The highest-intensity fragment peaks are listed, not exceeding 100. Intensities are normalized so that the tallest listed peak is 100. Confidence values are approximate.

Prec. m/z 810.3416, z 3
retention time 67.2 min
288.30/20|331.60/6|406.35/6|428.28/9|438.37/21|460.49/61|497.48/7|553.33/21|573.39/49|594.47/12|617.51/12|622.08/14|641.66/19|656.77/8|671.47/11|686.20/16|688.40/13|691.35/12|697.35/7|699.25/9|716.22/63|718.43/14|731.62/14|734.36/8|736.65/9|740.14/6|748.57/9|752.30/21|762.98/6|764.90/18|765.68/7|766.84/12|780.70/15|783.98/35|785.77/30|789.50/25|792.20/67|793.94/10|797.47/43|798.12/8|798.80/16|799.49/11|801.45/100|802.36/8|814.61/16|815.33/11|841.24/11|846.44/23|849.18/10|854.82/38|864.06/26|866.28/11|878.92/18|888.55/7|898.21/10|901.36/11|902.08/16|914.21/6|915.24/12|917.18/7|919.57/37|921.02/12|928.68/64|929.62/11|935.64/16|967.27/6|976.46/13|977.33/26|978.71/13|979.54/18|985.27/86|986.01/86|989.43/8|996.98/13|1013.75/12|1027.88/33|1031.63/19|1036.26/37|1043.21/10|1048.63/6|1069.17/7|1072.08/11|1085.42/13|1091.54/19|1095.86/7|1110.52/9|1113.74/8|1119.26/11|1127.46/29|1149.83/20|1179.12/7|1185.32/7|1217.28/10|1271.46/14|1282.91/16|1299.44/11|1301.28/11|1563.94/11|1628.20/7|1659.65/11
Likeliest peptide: DNQSDNGQDDN[-17.0265]DNNVDILGDLR
Reliability: unlikely, 20%
Also possible: DNQSDNGQDDNDNN[-17.0265]VDILGDLR [unlikely, 20%]; DNQSDN[-17.0265]GQDDNDNNVDILGDLR [unlikely, 15%]; DNQSDNGQDDNDN[-17.0265]NVDILGDLR [unlikely, 10%]; anything else [unlikely, 35%]
Same sequence; the site is what is uncertain.
Measured neutral mass: 2428.003 Da
Explained peaks, assuming the first:
288.30 → y2
460.49 → y4
573.39 → y5
801.45 → y7
785.77 → y14^2
935.64 → y17^2
1036.26 → y19^2
1301.28 → b12
928.68 → b17^2
985.27 → b18^2
428.28 → b4-17
699.25 → b13-18^2
976.46 → b18-18^2
802.36 → y7 M+1

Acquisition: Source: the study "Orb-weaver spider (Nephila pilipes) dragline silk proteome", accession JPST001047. Sample: Nephila pilipes. Dragline silk proteins analysed by LC-MS/MS on an LTQ Orbitrap. Sample details: material: dragline silk. The protease here was trypsin. Instrument of acquisition: LTQ Orbitrap. Fragment m/z values are accurate only to about 0.5.